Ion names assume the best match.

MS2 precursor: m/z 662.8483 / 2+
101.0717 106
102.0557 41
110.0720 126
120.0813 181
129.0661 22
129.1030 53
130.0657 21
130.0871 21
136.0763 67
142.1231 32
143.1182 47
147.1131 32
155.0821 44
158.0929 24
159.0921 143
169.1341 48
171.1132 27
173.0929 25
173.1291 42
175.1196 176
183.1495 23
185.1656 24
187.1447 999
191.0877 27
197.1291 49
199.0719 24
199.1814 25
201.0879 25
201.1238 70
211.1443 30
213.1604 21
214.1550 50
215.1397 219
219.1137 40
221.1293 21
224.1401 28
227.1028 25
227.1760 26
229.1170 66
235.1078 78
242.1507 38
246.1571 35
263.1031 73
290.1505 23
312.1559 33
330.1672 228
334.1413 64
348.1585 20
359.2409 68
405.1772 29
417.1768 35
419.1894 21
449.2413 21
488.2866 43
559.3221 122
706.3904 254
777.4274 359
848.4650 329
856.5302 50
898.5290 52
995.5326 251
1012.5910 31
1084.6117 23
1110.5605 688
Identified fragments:
102.0557,imm(E)
120.0813,imm(F)
158.0929,y1-NH3
173.0929,internal-AE-CO
175.1196,y1
187.1447,a2
197.1291,b2-H2O
201.0879,internal-AE
201.1238,internal-ID-CO
215.1397,b2
219.1137,internal-FA
229.1170,internal-ID
235.1078,internal-DF-CO
246.1571,y2
263.1031,internal-DF
290.1505,internal-FAA
312.1559,b3-H2O
330.1672,b3
334.1413,internal-DFA
348.1585,internal-FAE
359.2409,y3
405.1772,internal-DFAA
488.2866,y4
559.3221,y5
706.3904,y6
777.4274,y7
848.4650,y8
995.5326,y9
1110.5605,y10
Possible peptides:
1. TIDFAAFAEIAR (confidence 99%)
Elemental formula: C61H93N15O18; Mass error: -0.2 ppm; Protein's organism: Streptomyces rimosus; Observed mass: 1323.682 Da; Stretches of unproven order: T1-I2

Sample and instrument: Sampled organism(s): Streptomyces rimosus subsp. rimosus. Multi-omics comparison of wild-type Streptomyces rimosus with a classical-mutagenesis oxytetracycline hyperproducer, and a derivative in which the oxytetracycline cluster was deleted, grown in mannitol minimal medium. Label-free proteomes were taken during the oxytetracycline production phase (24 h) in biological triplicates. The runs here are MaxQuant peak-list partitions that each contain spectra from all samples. Recorded for this sample: material: cells. Digestion enzyme: trypsin. Mass spectrometer: Q Exactive HF. Charge deconvolution was applied to those fragments whose charge was readable.